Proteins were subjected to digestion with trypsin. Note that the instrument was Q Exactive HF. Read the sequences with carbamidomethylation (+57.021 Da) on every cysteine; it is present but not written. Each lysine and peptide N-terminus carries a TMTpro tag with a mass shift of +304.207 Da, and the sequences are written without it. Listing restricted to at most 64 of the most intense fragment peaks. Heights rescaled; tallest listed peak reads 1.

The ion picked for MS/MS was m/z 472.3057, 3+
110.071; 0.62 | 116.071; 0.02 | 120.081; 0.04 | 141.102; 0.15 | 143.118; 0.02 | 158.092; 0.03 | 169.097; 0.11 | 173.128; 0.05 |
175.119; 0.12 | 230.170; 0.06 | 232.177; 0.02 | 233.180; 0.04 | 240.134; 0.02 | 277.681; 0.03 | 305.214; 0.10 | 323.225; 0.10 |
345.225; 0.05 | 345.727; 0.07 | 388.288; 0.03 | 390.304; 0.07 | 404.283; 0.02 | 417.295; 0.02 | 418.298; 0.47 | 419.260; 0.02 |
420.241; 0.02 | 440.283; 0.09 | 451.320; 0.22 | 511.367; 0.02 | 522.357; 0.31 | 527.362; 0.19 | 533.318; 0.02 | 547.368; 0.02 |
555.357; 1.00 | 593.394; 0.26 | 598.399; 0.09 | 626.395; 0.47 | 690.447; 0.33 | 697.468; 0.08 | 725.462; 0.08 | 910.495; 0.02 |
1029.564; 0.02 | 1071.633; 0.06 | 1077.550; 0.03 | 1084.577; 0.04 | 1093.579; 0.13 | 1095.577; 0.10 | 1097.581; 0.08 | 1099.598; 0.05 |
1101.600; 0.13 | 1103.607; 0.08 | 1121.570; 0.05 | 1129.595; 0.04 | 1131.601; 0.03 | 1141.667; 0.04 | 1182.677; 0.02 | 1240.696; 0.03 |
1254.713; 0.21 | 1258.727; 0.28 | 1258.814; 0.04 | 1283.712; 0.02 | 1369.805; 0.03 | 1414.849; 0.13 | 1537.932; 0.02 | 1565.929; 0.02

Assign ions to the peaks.
immonium H	110.071
internal PA-CO	141.102
internal PA	169.097
internal PAA	240.134
cleaved tag	305.214
y4++	345.727
a1	390.304
b1	418.298
y1	451.320
y2	522.357
a2	527.362
b2	555.357
y3	593.394
a3	598.399
b3	626.395
y4	690.447
a4	697.468
b4	725.462

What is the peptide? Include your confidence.
LHAVPAAK
Confidence in the match: 99%